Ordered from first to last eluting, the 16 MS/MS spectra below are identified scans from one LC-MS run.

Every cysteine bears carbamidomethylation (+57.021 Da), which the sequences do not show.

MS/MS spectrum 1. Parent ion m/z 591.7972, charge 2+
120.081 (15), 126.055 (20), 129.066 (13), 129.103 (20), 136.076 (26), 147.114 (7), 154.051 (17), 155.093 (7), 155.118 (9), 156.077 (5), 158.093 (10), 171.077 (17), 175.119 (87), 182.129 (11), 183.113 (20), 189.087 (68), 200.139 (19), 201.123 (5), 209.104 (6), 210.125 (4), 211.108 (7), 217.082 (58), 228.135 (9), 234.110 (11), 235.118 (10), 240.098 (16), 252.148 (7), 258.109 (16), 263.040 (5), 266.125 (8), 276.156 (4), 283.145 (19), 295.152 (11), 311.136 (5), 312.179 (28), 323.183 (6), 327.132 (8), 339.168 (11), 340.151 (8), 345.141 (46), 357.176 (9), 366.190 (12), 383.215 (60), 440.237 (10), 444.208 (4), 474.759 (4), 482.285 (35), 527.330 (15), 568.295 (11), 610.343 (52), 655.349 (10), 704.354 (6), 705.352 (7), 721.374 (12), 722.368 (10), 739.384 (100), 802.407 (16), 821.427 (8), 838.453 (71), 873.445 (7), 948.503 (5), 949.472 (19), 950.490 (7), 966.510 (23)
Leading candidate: SEQVEQVAHR (prob. 0.99)
Modified residues: none; Calculated mass: 1181.5789 Da; Protein: Short chain dehydrogenase (PMI3007, B4F017); Location: 44-53; Measured neutral mass: 1181.580 Da
Explained peaks: y6 at 739.384 | y1 at 175.119 | y7 at 838.453 | a2 at 189.087 | y3 at 383.215 | b2 at 217.082 | y5 at 610.343 | b3 at 345.141 | y4 at 482.285 | y2 at 312.179 | y8 at 966.510 | int. QV-CO at 200.139 | int. EQ at 258.109 | int. EQ-H2O at 240.098 | y6-H2O at 721.374 | y3-NH3 at 366.190 | y2-NH3 at 295.152 | int. EQV-H2O at 339.168 | y1-NH3 at 158.093 | int. EQV at 357.176 | int. QV at 228.135 | b3-H2O at 327.132 | y7-NH3 at 821.427 | int. AH at 209.104 | y8-H2O at 948.503 | y8-H2O++ at 474.759 | b4 at 444.208

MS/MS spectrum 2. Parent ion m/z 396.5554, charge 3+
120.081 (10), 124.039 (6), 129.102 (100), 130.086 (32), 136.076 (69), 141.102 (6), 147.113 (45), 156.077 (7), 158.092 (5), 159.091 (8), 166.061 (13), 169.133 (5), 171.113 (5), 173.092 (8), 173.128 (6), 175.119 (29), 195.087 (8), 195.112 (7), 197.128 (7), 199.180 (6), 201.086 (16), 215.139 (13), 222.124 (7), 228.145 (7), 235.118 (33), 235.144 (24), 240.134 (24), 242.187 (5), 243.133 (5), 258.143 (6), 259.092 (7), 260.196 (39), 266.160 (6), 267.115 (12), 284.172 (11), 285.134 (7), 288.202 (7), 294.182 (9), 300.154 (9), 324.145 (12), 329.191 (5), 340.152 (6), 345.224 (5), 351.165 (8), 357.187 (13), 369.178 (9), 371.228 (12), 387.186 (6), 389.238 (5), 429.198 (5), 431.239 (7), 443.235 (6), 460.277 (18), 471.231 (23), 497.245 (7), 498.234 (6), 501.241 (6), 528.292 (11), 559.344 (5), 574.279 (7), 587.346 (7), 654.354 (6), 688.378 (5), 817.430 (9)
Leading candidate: LEKEEVAEIK (prob. 0.99)
Modified residues: none; Calculated mass: 1186.6445 Da; Protein: 2,5-diketo-D-gluconic acid reductase A (dkgA, B4F2Z2); Location: 249-258; Measured neutral mass: 1186.644 Da
Explained peaks: y1-H2O at 129.102 | y1 at 147.113 | y2 at 260.196 | y1-NH3 at 130.086 | y4 at 460.277 | a2 at 215.139 | b3 at 371.228 | int. EKE-H2O at 369.178 | int. EVA at 300.154 | y7 at 817.430 | int. EKE at 387.186 | y5 at 559.344 | b2 at 243.133 | int. EEVA at 429.198 | y3 at 389.238 | y2-H2O at 242.187

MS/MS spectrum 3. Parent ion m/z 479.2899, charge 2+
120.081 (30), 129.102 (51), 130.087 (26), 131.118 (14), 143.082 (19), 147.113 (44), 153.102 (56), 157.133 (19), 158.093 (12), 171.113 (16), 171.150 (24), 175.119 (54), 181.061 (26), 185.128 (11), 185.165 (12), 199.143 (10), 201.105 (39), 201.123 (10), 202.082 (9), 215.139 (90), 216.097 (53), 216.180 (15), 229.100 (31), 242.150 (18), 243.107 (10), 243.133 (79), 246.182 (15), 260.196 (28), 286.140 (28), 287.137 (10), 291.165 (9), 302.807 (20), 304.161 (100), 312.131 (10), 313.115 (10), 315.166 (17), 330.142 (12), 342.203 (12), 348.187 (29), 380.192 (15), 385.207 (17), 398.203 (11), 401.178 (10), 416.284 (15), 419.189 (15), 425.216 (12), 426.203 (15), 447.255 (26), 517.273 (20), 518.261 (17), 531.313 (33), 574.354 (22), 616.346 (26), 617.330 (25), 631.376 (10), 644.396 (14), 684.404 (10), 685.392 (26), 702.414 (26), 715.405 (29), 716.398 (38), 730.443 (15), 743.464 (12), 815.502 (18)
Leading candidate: AALQNSILK (prob. 0.90)
Modified residues: none; Calculated mass: 956.5655 Da; Protein: NADH-quinone oxidoreductase subunit C/D (nuoC, B4EZC8); Location: 396-404; Measured neutral mass: 956.565 Da
Explained peaks: y1-H2O at 129.102 | y1 at 147.113 | y2 at 260.196 | y1-NH3 at 130.087 | y6-NH3 at 685.392 | y6 at 702.414 | y5 at 574.354 | b2 at 143.082 | y7 at 815.502 | y6-H2O at 684.404
Looks chimeric with: SQVIDGLVK/2 at m/z 479.78, with b2 at 216.097 | y2 at 246.182 | b3 at 315.166 | y4 at 416.284 | y5 at 531.313 | y6 at 644.396 | y7 at 743.464

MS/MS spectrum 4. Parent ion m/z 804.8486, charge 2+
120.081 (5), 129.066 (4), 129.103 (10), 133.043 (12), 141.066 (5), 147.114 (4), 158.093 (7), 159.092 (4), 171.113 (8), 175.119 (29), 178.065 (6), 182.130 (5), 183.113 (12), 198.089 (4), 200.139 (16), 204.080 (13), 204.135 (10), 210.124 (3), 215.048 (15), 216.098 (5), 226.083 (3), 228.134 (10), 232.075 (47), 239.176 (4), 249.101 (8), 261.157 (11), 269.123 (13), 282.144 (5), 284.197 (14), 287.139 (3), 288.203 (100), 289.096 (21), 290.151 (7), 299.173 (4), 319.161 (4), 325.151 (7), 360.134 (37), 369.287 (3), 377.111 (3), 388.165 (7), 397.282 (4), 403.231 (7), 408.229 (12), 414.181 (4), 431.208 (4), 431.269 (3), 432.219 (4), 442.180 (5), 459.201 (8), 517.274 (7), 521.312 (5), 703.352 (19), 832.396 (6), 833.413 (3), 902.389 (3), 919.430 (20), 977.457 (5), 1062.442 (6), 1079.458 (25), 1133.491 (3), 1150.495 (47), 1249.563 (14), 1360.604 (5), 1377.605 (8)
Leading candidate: ACQVACSEWNDIR (prob. 0.99)
Modified residues: only the fixed ones; Calculated mass: 1607.6821 Da; Protein: Formate dehydrogenase iron-sulfur subunit (fdoH, B4F0S3); Location: 44-56; Measured neutral mass: 1607.683 Da
Explained peaks: y2 at 288.203 | y9 at 1150.495 | b2 at 232.075 | b3 at 360.134 | y1 at 175.119 | y8 at 1079.458 | int. CQ at 289.096 | y7 at 919.430 | y5 at 703.352 | int. QV-CO at 200.139 | y10 at 1249.563 | a2 at 204.080 | imm C(cam) at 133.043 | int. QV at 228.134 | int. VA at 171.113 | b4 at 459.201 | y1-NH3 at 158.093 | y4 at 517.274 | int. CQV at 388.165 | y3 at 403.231 | y6 at 832.396 | y11-NH3 at 1360.604 | b4-NH3 at 442.180 | imm W at 159.092 | int. QVA at 299.173 | a4 at 431.208 | int. CSE at 377.111

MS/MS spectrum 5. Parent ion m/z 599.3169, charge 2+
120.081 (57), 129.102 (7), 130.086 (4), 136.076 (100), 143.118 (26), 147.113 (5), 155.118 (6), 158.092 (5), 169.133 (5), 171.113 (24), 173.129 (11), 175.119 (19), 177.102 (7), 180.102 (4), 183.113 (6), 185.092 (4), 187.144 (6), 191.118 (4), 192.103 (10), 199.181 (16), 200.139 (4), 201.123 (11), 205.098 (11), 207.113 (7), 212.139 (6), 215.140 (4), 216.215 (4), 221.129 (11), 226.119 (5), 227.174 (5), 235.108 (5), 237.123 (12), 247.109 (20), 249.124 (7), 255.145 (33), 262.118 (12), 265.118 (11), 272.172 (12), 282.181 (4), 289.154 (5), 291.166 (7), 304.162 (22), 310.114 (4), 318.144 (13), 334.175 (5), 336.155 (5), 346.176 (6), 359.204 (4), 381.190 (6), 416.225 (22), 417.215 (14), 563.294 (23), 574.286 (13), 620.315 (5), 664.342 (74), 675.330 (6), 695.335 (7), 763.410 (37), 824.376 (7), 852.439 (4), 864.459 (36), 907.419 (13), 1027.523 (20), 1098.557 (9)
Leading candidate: VAYTVTFGSPR (prob. 0.99)
Modified residues: none; Calculated mass: 1196.6190 Da; Protein: Universal stress protein (uspG2, B4EX86); Location: 84-94; Measured neutral mass: 1196.619 Da
Explained peaks: imm Y at 136.076 | y6 at 664.342 | imm F at 120.081 | y7 at 763.410 | y8 at 864.459 | y2-NH3 at 255.145 | a2 at 143.118 | b2 at 171.113 | y5 at 563.294 | y4 at 416.225 | int. YT-H2O at 247.109 | y9 at 1027.523 | y1 at 175.119 | b4-H2O at 417.215 | int. AYT-H2O at 318.144 | int. YT-CO at 237.123 | y2 at 272.172 | int. TV at 201.123 | int. YT at 265.118 | int. TF-CO at 221.129 | int. TV-CO at 173.129 | int. FG at 205.098 | y10 at 1098.557 | int. AY-CO at 207.113 | int. FG-CO at 177.102 | int. TF at 249.124 | int. TV-H2O at 183.113 | int. AY at 235.108 | b3 at 334.175 | int. AYT at 336.155 | y1-NH3 at 158.092 | y3 at 359.204 | int. SP at 185.092

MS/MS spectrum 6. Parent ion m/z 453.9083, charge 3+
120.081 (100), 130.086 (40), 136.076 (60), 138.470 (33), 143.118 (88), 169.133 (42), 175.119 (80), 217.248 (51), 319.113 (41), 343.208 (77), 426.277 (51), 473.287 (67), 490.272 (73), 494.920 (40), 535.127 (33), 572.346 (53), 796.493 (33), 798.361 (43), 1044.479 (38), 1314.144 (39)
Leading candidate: TTEDELVVGLQR (prob. 0.90)
Modified residues: none; Calculated mass: 1358.7042 Da; Protein: DNA gyrase subunit A (gyrA, B4EZ29); Location: 828-839; Measured neutral mass: 1358.703 Da
Explained peaks: y1 at 175.119 | y4 at 473.287 | y5 at 572.346

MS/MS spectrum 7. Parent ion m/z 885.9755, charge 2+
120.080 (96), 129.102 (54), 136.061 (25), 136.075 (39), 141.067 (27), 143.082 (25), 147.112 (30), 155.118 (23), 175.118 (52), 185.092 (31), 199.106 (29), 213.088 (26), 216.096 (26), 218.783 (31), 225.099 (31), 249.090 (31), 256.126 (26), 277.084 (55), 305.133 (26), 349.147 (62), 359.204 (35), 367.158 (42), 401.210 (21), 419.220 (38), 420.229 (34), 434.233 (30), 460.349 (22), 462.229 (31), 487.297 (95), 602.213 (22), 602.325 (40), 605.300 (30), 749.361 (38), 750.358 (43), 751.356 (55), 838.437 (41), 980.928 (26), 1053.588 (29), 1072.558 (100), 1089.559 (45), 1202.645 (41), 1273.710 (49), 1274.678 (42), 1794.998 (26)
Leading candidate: EPASIAICTLLDKPSR (prob. 0.90)
Modified residues: only the fixed ones; Calculated mass: 1769.9346 Da; Protein: Hypoxanthine phosphoribosyltransferase (hpt, B4EU98); Location: 121-136; Measured neutral mass: 1769.936 Da
Explained peaks: y9-NH3 at 1072.558 | y4 at 487.297 | y1 at 175.118 | y11 at 1273.710 | y9 at 1089.559 | b4-H2O at 367.158 | y10 at 1202.645 | y5 at 602.325 | y3 at 359.204 | a2 at 199.106 | int. PAS at 256.126

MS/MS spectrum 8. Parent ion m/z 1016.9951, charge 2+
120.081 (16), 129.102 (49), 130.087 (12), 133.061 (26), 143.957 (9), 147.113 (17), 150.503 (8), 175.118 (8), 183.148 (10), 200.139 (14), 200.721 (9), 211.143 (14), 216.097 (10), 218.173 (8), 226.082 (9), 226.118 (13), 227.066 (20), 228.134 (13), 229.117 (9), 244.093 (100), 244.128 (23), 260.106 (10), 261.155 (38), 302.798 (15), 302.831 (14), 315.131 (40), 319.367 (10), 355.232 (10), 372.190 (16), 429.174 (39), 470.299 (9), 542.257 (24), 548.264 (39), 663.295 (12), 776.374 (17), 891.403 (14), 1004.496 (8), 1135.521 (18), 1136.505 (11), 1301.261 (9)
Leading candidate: DQANIDKIMIDLDGTENK (prob. 0.99)
Modified residues: none; Calculated mass: 2031.9783 Da; Protein: Enolase (eno, B4EUF7); Location: 86-103; Measured neutral mass: 2031.976 Da
Explained peaks: b2 at 244.093 | y1-H2O at 129.102 | b3 at 315.131 | b4 at 429.174 | y5 at 548.264 | y2 at 261.155 | b5 at 542.257 | y2-NH3 at 244.128 | b2-NH3 at 227.066 | y10 at 1135.521 | y1 at 147.113 | y7 at 776.374 | y3-H2O at 372.190 | int. NI-CO at 200.139 | y8 at 891.403 | int. NI at 228.134 | y6 at 663.295 | y1-NH3 at 130.087 | a2 at 216.097 | b2-H2O at 226.082 | int. ID at 229.117 | int. IDKI at 470.299 | y9 at 1004.496

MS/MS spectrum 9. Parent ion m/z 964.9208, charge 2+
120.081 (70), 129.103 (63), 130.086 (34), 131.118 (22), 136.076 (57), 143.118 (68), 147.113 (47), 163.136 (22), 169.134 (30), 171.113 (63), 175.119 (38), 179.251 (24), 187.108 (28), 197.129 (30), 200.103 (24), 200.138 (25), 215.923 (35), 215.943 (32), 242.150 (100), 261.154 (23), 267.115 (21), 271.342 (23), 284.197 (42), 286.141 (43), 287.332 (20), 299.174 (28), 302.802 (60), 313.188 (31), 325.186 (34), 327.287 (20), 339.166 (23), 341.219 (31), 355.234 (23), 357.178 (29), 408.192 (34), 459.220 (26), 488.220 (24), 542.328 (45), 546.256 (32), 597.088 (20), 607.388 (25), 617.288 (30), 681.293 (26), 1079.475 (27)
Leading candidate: GLLQAVDDFCEASDM(+15.99)NK (prob. 0.85)
Modified residues: oxidation on M15; Calculated mass: 1927.8292 Da; Protein: Nucleoid-associated protein PMI0825 (PMI0825, B4ET92); Location: 200-216; Measured neutral mass: 1927.827 Da
Explained peaks: imm F at 120.081 | a2 at 143.118 | y1-H2O at 129.103 | b2 at 171.113 | y1 at 147.113 | int. AVD at 286.141 | b3 at 284.197 | y3 at 408.192 | y1-NH3 at 130.086 | y5-CH4SO at 546.256 | int. LQA at 313.188 | y6-CH4SO at 617.288 | int. QAV at 299.174 | y4-CH4SO at 459.220 | y6 at 681.293 | int. LLQ at 355.234 | y2 at 261.154

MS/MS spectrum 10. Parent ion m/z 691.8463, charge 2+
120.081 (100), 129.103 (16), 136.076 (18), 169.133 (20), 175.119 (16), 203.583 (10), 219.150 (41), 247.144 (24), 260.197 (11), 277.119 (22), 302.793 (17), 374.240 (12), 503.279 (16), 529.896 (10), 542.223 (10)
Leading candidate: VFELDFEENLK (prob. 0.90)
Modified residues: none; Calculated mass: 1381.6765 Da; Protein: Bifunctional polymyxin resistance protein ArnA (arnA, B4ETL7); Location: 405-415; Measured neutral mass: 1381.678 Da
Explained peaks: imm F at 120.081 | a2 at 219.150 | b2 at 247.144 | int. FE at 277.119 | y4 at 503.279 | y1-H2O at 129.103 | y3 at 374.240 | y2 at 260.197

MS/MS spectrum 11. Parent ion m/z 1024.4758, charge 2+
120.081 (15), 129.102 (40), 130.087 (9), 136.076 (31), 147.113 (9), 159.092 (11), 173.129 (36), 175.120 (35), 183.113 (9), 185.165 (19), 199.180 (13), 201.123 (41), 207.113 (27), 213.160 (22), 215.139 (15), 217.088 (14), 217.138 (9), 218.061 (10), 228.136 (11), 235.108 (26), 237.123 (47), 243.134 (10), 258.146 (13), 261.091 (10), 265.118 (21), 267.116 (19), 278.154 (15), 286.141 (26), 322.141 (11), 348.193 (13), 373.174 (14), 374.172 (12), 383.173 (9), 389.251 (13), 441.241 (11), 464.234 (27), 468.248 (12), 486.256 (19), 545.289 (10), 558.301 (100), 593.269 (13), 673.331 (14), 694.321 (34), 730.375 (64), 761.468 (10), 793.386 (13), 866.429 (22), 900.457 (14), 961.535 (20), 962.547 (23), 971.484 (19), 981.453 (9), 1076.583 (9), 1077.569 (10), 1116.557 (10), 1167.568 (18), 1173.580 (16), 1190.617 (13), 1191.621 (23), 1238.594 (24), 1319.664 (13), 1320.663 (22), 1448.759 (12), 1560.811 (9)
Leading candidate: TYGCGSAIASSSLVTEWMK (prob. 0.99)
Modified residues: only the fixed ones; Calculated mass: 2046.9391 Da; Protein: Iron-sulfur cluster assembly scaffold protein IscU (iscU, B4EZU7); Location: 60-78; Measured neutral mass: 2046.937 Da
Explained peaks: a2 at 237.123 | y1-H2O at 129.102 | y5 at 694.321 | imm Y at 136.076 | y3 at 464.234 | y11 at 1238.594 | b2 at 265.118 | y10 at 1167.568 | y2 at 278.154 | y4 at 593.269 | y6 at 793.386 | imm W at 159.092 | b3 at 322.141 | y1 at 147.113 | y1-NH3 at 130.087

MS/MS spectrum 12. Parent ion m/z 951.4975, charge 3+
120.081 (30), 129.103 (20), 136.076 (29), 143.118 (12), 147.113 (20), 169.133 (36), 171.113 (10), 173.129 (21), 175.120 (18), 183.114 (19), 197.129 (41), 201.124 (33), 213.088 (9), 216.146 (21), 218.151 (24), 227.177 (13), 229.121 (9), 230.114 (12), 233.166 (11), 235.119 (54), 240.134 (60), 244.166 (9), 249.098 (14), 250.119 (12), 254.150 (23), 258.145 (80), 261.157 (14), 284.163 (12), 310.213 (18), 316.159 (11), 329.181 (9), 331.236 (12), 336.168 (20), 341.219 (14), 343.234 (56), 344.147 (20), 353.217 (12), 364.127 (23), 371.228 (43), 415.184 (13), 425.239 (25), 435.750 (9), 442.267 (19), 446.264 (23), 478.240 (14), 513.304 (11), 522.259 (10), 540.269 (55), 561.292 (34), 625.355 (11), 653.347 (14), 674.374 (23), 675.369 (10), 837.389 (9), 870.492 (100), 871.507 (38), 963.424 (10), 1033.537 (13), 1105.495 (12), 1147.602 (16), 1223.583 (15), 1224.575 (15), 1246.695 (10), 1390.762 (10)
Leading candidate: LSGLIAAPHTPFAADGSVNYPVIDDIAK (prob. 0.90)
Modified residues: none; Calculated mass: 2851.4756 Da; Protein: N-acetylneuraminate lyase (PMI2973, B4EZY4); Location: 4-31; Measured neutral mass: 2851.471 Da
Explained peaks: y8 at 870.492 | b3 at 258.145 | b3-H2O at 240.134 | a4 at 343.234 | int. PVIDD at 540.269 | int. PH at 235.119 | b4 at 371.228 | int. PV at 197.129 | int. PV-CO at 169.133 | y5 at 561.292 | b2 at 201.124 | imm F at 120.081 | imm Y at 136.076 | int. PVID at 425.239 | y2 at 218.151 | y4 at 446.264 | y6 at 674.374 | a2 at 173.129 | int. IDD at 344.147 | int. PHT at 336.168 | y1 at 147.113 | y1-H2O at 129.103 | b2-H2O at 183.114 | int. PVI at 310.213 | y10 at 1147.602 | int. PVIDDI at 653.347 | int. LI at 227.177 | int. DDIA at 415.184 | y3 at 331.236 | int. GL-CO at 143.118 | b4-H2O at 353.217 | int. GL at 171.113 | y8++ at 435.750 | y6-NH3++ at 329.181

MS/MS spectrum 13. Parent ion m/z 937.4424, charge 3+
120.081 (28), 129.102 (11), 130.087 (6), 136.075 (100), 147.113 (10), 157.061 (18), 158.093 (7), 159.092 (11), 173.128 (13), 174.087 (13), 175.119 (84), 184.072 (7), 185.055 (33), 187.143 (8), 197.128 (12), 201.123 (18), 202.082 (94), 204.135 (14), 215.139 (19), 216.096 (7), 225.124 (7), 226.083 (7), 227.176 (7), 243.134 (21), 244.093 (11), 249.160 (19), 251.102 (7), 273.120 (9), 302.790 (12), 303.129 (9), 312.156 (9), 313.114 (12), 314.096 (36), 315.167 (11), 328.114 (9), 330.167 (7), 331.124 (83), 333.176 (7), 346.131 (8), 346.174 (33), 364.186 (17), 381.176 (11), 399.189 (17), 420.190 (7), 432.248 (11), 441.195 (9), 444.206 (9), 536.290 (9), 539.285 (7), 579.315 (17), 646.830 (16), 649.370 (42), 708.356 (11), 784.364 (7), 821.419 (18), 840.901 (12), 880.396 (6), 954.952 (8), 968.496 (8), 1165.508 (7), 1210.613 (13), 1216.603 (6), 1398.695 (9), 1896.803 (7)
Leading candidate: SNELEDTLLDLCDSLDRGDIVFDR (prob. 0.90)
Modified residues: only the fixed ones; Calculated mass: 2809.3076 Da; Protein: ATP-binding protein (PMI0144, B4EU82); Location: 70-93; Measured neutral mass: 2809.305 Da
Explained peaks: b2 at 202.082 | y1 at 175.119 | b3 at 331.124 | y5 at 649.370 | b3-NH3 at 314.096 | b2-NH3 at 185.055 | imm F at 120.081 | int. EL at 243.134 | int. TL at 215.139 | y7 at 821.419 | y11++ at 646.830 | a2 at 174.087 | int. TL-H2O at 197.128 | y14++ at 840.901 | b3-H2O at 313.114 | int. NE at 244.093 | int. DTL-H2O at 312.156 | a3 at 303.129 | y4 at 536.290 | y2-NH3 at 273.120 | b4 at 444.206 | int. TL-CO at 187.143 | y16++ at 954.952 | int. DTL at 330.167 | y13++ at 784.364 | int. NE-CO at 216.096 | int. NE-H2O at 226.083 | b2-H2O at 184.072 | y3-NH3 at 420.190 | y1-NH3 at 158.093 | int. LL at 227.176 | int. EL-H2O at 225.124
Looks chimeric with: ISYISTGGGAFLEFVEGK/2 at m/z 937.98, with y1 at 147.113 | b2 at 201.123 | y2 at 204.135 | y3 at 333.176 | b3 at 364.186 | y5 at 579.315 | y6 at 708.356 | y12 at 1210.613 | y14 at 1398.695

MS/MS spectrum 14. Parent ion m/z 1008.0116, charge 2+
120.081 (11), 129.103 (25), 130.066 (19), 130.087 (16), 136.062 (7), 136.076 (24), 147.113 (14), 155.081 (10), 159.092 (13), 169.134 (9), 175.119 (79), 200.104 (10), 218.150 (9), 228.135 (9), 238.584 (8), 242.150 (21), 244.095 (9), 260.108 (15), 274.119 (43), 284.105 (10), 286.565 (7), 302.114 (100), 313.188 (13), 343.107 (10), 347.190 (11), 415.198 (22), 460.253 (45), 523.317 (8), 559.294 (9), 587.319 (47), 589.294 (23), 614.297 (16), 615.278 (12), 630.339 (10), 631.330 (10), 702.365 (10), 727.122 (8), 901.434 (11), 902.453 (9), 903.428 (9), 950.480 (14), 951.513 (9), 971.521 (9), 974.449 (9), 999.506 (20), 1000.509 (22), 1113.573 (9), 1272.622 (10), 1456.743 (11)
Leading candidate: DWLQAIDSVIREEGVER (prob. 0.90)
Modified residues: none; Calculated mass: 2014.0120 Da; Protein: Pyruvate dehydrogenase E1 component (aceE, B4F0Y8); Location: 16-32; Measured neutral mass: 2014.009 Da
Explained peaks: b2 at 302.114 | y1 at 175.119 | y10++ at 587.319 | y4 at 460.253 | a2 at 274.119 | y5 at 589.294 | b3 at 415.198 | int. LQ at 242.150 | p-NH3++ at 999.506 | b5 at 614.297 | imm W at 159.092 | int. LQA at 313.188 | b2-H2O at 284.105 | int. QA at 200.104

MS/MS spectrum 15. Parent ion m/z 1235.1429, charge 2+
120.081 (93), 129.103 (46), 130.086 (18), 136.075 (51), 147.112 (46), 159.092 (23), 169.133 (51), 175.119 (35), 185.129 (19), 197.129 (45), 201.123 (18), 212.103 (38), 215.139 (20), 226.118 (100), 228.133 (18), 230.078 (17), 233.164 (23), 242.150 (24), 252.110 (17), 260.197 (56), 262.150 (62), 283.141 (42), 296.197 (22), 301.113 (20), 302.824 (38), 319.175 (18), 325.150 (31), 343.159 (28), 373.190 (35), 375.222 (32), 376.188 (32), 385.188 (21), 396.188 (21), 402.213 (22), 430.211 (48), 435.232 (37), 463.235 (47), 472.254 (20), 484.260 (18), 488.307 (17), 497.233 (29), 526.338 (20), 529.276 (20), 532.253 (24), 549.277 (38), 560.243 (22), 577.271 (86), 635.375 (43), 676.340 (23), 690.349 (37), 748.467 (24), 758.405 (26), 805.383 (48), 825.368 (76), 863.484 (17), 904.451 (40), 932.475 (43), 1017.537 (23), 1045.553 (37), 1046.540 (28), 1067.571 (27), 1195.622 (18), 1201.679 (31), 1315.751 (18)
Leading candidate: FGPQFVTQLQQQGFDIFLDLK (prob. 0.99)
Modified residues: none; Calculated mass: 2468.2740 Da; Protein: Orotidine 5'-phosphate decarboxylase (pyrF, B4EW04); Location: 53-73; Measured neutral mass: 2468.271 Da
Explained peaks: imm F at 120.081 | b5 at 577.271 | y2 at 260.197 | b4 at 430.211 | y1-H2O at 129.103 | y1 at 147.112 | y5 at 635.375 | int. GPQ at 283.141 | a5 at 549.277 | int. FDI at 376.188 | y3 at 375.222 | y9 at 1067.571 | y6 at 748.467 | b6 at 676.340 | b5-NH3 at 560.243 | a4 at 402.213 | int. PQFV at 472.254 | y10 at 1195.622 | y1-NH3 at 130.086 | y4 at 488.307 | y7 at 863.484

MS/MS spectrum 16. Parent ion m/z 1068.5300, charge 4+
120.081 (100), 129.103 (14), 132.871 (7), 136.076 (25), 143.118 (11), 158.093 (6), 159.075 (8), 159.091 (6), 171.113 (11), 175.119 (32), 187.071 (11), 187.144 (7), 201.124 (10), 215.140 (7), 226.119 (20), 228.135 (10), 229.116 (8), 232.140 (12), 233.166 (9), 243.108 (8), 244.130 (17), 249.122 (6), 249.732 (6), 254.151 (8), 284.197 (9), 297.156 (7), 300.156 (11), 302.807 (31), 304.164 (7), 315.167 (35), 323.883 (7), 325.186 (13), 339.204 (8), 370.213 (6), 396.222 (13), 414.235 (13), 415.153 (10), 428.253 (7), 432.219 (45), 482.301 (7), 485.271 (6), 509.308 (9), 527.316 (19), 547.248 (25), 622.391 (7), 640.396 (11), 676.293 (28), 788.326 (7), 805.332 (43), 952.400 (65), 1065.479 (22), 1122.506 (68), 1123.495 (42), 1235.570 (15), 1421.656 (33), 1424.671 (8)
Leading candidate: GSVAVLIKDEEGKEMILSYLNQGDFIGELGLFEEDQER (prob. 0.90)
Modified residues: none; Calculated mass: 4270.0991 Da; Protein: Catabolite activator protein (crp, B4EZ60); Location: 46-83; Measured neutral mass: 4270.091 Da
Explained peaks: imm F at 120.081 | y9 at 1122.506 | y7 at 952.400 | y3 at 432.219 | y6 at 805.332 | b4 at 315.167 | y12 at 1421.656 | y1 at 175.119 | y5 at 676.293 | imm Y at 136.076 | y4 at 547.248 | y8 at 1065.479 | b3-H2O at 226.119 | b6 at 527.316 | b3 at 244.130 | b5 at 414.235 | b5-H2O at 396.222 | int. EG at 187.071 | int. IGE at 300.156 | int. VA-CO at 143.118 | int. VA at 171.113 | int. LN at 228.135 | int. LS at 201.124 | b6-H2O at 509.308 | int. AVL at 284.197 | int. NQ at 243.108 | int. EG-CO at 159.075 | b7-H2O at 622.391 | b4-H2O at 297.156 | y2 at 304.164 | y1-NH3 at 158.093

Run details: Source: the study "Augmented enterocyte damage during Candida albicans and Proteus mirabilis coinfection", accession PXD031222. The study's record names Candida albicans and Proteus mirabilis HI4320. Recorded for this sample: strain: HI4320; medium: KBM cell culture medium; treatment: none (unconditioned medium); time: 5 h. Proteins were digested with trypsin. The instrument used was Q Exactive HF.